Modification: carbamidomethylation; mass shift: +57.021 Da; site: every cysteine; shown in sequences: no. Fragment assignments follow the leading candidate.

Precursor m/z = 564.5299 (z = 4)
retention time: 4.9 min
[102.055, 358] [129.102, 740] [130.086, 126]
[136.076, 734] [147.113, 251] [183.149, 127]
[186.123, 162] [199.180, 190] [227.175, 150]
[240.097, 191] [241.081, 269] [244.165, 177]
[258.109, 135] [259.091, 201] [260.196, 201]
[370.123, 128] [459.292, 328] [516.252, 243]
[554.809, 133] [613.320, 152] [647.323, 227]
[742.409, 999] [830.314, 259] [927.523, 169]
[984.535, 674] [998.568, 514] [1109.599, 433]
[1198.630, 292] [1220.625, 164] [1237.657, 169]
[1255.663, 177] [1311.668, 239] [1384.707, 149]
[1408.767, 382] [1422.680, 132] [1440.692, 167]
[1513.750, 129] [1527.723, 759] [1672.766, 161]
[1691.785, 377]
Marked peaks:
147.113,y1 +K
459.292,y4 +PSK
742.409,y7 +PGE
927.523,y9 +GK
998.568,y10 +A
1255.663,y12 +EQ
1384.707,y13 +E
1513.750,y14 +E
227.175,b2 +IL
613.320,b5 +EQE
129.102,y1-H2O
130.086,y1-NH3
1109.599,y11-NH3
554.809,y11-H2O++
1237.657,y12-H2O
199.180,a2
102.055,immonium E
Rank 1: ILEQEEEEEQAGKPGEPSKK [almost certain, 99%]
Formula: C95H155N25O38
Calculated mass: 2254.0965 Da
Mass error: -2.7 ppm
Explained intensity: 45%
Backbone bonds with an ion: 10 of 19
Precursor neutral mass: 2254.090 Da

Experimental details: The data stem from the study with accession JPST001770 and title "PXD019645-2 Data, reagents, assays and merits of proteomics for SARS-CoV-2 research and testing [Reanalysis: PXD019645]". Digest: trypsin. For these measurements the instrument was Orbitrap Fusion Lumos.